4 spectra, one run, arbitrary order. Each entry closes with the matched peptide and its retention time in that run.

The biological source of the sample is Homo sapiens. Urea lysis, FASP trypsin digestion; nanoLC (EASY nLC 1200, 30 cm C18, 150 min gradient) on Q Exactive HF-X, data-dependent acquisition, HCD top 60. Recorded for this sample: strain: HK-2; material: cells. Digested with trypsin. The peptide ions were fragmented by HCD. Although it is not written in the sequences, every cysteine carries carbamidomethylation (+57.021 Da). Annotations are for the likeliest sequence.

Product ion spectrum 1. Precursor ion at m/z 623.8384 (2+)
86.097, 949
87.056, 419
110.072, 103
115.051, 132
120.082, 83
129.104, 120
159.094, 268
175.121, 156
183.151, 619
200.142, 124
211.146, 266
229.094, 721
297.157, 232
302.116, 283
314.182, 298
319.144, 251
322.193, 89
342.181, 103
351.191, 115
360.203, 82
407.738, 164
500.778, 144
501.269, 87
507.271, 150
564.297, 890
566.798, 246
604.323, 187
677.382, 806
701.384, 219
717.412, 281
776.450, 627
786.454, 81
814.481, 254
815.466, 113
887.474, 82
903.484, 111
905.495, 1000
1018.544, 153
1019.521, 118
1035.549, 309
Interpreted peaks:
y1 +R	175.121
y3 +NA	360.203
y4 +F	507.271
y5 +G	564.297
y6 +L	677.382
y7 +V	776.450
y8 +E	905.495
b2 +GG	115.051
b3 +N	229.094
b4 +I	342.181
b9	887.474
a2	87.056
internal-GFN	319.144
Imm-L/I	86.097
Imm-F	120.082
Likeliest peptide: GGNIEVLGFNAR
Confidence in the match: 0.99
Elution time: 52.5 minutes

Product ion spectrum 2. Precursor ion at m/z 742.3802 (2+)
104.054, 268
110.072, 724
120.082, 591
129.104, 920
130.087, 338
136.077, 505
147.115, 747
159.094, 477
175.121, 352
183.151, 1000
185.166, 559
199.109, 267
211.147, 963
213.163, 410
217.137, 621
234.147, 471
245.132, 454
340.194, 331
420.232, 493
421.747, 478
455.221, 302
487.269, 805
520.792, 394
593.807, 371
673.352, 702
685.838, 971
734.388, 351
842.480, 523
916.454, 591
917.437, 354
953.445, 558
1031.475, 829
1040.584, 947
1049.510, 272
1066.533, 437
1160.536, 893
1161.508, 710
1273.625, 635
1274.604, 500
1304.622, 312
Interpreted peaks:
y1 +R	175.121
y5	487.269
y6 +W	673.352
y8 +GW	916.454
y9 +D	1031.475
y10 +E	1160.536
y12++ +PL	685.838
b2 +LP	211.147
a2	183.151
internal-PLED	455.221
Imm-W	159.094
Likeliest peptide: LPLEDGWWGPGTR
Confidence in the match: 0.99
Elution time: 83.8 minutes

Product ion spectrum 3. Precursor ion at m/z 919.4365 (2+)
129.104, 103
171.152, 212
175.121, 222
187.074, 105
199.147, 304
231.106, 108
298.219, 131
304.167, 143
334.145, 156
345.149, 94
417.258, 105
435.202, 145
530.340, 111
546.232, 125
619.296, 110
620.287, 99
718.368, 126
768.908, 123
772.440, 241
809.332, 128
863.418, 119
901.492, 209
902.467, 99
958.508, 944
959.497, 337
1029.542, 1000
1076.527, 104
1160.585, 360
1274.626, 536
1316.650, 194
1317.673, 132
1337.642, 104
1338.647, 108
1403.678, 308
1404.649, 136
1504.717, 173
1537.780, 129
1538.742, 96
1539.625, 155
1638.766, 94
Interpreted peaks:
y1 +R	175.121
y2 +E	304.167
y3 +L	417.258
y4 +L	530.340
y6 +NQ	772.440
y7 +E	901.492
y8 +G	958.508
y9 +A	1029.542
y10 +M	1160.585
y11 +N	1274.626
y12 +E	1403.678
y13 +T	1504.717
b2 +DA	187.074
b3 +F	334.145
b7	809.332
b5-H2O	546.232
Likeliest peptide: DAFTENMAGENQLLER
Confidence in the match: 0.99
Elution time: 59.6 minutes

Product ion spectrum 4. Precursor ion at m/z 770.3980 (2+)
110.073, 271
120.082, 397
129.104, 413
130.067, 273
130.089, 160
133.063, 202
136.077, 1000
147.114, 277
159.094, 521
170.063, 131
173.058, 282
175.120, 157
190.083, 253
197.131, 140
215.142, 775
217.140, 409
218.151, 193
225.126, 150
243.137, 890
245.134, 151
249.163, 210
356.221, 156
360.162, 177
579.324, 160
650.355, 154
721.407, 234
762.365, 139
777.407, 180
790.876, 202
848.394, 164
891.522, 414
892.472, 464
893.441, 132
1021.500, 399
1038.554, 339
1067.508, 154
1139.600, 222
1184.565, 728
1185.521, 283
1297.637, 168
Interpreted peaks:
y1 +K	147.114
y2 +A	218.151
y9	1021.500
y10 +Y	1184.565
y11 +I	1297.637
b2 +EL	243.137
b3 +I	356.221
y1-H2O	129.104
y1-NH3	130.089
b2-H2O	225.126
a2	215.142
internal-MDL	360.162
Imm-Y	136.077
Likeliest peptide: ELIYEDSMDLIAK
Confidence in the match: 0.99
Elution time: 83.6 minutes